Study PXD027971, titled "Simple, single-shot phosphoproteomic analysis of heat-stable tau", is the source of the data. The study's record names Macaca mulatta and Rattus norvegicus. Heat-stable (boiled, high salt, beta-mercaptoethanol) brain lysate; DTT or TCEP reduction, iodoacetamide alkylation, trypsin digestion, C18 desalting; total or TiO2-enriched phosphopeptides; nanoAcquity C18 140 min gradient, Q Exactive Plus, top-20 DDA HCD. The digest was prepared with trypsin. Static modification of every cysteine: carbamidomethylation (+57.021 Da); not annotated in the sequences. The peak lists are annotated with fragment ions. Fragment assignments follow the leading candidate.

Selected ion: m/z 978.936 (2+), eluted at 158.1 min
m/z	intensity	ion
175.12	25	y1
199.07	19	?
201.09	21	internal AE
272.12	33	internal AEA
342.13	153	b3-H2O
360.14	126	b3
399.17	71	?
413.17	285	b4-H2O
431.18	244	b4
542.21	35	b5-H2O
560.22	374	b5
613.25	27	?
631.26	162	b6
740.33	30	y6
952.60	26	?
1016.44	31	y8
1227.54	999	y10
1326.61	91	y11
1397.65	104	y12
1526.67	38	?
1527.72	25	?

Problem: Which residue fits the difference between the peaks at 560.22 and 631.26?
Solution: For a gap of 71.04, the match is alanine (A), with residue mass 71.04.

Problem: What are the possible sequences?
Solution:
1) (ac)-TDTAEAVPNFEEMFASR - secure

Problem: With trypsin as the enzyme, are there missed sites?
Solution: It has none.

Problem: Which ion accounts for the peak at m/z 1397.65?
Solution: Assignment for m/z 1397.65: y12, i.e. the last 12 residues (AVPNFEEMFASR), charge 1+.